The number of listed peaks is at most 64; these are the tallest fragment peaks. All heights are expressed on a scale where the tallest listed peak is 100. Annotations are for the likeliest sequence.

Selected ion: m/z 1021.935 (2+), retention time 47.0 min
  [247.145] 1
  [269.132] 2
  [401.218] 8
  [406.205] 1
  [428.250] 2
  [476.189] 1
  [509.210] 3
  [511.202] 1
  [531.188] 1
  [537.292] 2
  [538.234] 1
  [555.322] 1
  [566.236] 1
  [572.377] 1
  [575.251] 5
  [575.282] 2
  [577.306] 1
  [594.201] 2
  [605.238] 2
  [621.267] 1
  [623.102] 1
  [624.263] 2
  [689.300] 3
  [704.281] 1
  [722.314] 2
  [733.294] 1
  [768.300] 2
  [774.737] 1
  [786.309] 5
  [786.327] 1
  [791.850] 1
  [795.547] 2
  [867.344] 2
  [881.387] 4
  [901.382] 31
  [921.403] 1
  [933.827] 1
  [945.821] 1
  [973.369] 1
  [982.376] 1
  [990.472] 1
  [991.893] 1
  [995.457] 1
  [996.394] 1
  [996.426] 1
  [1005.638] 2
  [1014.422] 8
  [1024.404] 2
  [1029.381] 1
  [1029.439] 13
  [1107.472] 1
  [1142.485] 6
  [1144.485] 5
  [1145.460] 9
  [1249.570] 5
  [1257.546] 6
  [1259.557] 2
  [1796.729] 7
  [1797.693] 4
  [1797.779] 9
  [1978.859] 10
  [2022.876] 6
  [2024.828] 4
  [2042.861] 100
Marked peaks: 401.218 [y3+]; 575.251 [y4+]; 689.300 [y5+]; 901.382 [y7+]; 1029.439 [y8+]; 1144.485 [y9+]; 1257.546 [y10+]; 1796.729 [y15+]; 247.145 [b2+]; 509.210 [b4+]; 566.236 [b5+]; 786.309 [b7+]; 1014.422 [b9+]; 1142.485 [b10+]; 786.327 [y6-H2O+]; 605.238 [b6-H2O+]; 722.314 [b7-CH4SO+]; 768.300 [b7-H2O+]; 881.387 [b8-H2O+]; 996.426 [b9-H2O+]; 538.234 [a5+]; 2042.861 [parent+]
Assignment: FVM[Oxidation]DGGYLDQPDNC[Propionamide]PER
Confidence in the match: very high
PTMs: oxidation on M3 and propionamide on C14; Chemical formula: C86H127N23O31S2; Calculated monoisotopic mass: 2041.8510 Da; Share of listed intensity explained: 69%; Backbone bonds with an ion: 10 of 16; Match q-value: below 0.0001; Protein's organism: Homo sapiens; Order not shown by the fragments: F1-V2, M3-D4, G6-Y7, P11-D12, P15-R17

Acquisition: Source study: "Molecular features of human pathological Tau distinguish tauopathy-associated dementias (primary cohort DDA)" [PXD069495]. Organism(s): Homo sapiens. The sample: material: cerebral cortex; clinical group: chronic traumatic encephalopathy; extract: sarkosyl-insoluble fraction. Protease used: trypsin. For these measurements the instrument was timsTOF Pro.